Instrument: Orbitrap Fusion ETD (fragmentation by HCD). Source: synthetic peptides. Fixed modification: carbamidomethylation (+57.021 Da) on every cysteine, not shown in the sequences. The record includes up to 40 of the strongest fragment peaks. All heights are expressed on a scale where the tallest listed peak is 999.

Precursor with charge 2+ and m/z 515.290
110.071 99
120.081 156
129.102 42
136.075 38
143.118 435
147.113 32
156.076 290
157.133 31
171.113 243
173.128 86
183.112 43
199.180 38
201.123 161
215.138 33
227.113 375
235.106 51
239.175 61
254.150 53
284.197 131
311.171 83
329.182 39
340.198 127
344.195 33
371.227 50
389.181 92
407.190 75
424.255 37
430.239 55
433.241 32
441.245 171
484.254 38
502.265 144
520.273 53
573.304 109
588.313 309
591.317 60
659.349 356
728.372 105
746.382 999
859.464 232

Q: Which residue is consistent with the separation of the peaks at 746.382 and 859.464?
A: The difference is 113.082, which corresponds to leucine or isoleucine (L/I), residue mass 113.084.

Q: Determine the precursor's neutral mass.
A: From (m/z − 1.00728) × 2 we get 1028.565 Da.

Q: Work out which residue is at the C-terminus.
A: Histidine [H].

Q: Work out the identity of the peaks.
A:
156.076: y1
227.113: y2
340.198: y3
441.245: y4
588.313: y5
659.349: y6
746.382: y7
859.464: y8
430.239: y8(2+)
171.113: b2
284.197: b3
371.227: b4
728.372: y7-H2O
424.255: b5-H2O
143.118: a2
173.128: int. IS-CO
183.112: int. IS-H2O
201.123: int. IS
215.138: int. TI
407.190: int. SAFT
433.241: int. AFTI
110.071: imm. H
120.081: imm. F

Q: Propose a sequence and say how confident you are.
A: GLISAFTIAH (confidence 99%)